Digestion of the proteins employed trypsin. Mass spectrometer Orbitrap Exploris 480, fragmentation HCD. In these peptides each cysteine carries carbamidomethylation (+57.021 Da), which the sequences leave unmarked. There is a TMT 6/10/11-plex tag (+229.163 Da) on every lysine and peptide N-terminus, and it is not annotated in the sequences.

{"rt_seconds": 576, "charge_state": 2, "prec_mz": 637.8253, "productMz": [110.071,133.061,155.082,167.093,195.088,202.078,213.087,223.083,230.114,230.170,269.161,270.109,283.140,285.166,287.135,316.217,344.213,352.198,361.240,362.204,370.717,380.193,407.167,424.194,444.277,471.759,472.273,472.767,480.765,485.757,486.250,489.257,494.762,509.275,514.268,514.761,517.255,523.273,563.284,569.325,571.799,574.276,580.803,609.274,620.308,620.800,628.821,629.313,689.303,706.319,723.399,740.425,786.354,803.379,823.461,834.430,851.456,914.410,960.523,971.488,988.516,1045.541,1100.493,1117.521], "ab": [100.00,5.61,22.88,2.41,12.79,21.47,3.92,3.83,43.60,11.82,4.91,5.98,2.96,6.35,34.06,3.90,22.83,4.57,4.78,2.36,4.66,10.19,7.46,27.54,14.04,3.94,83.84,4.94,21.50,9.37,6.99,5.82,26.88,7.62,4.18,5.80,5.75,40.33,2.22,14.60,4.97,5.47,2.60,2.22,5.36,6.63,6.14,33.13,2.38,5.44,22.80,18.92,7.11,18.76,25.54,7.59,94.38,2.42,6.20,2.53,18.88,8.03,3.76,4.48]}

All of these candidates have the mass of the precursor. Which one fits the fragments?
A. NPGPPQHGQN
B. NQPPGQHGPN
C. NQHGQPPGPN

Answer: B

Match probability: 0.99
Explained peaks:
mz,ion
110.071,Imm-H
133.061,y1
155.082,internal-PG
167.093,internal-HG-CO
195.088,internal-HG
213.087,y2-NH3
230.114,y2
230.170,intact tag
270.109,y3-NH3
283.140,internal-PGQ
287.135,y3
316.217,a1
344.213,b1
380.193,internal-QPPG
407.167,y4-NH3
424.194,y4
444.277,a2
472.273,b2
485.757,b7-H2O++
486.250,b7-NH3++
494.762,b7++
514.268,b8-H2O++
514.761,b8-NH3++
517.255,internal-PPGQH
523.273,b8++
563.284,b9-NH3++
569.325,b3
571.799,b9++
574.276,internal-PPGQHG
609.274,y6
628.821,precursor-H2O++
629.313,precursor-NH3++
689.303,y7-NH3
723.399,b5
786.354,y8-NH3
803.379,y8
823.461,a6
834.430,b6-NH3
851.456,b6
914.410,y9-NH3
960.523,a7
971.488,b7-NH3
988.516,b7
1045.541,b8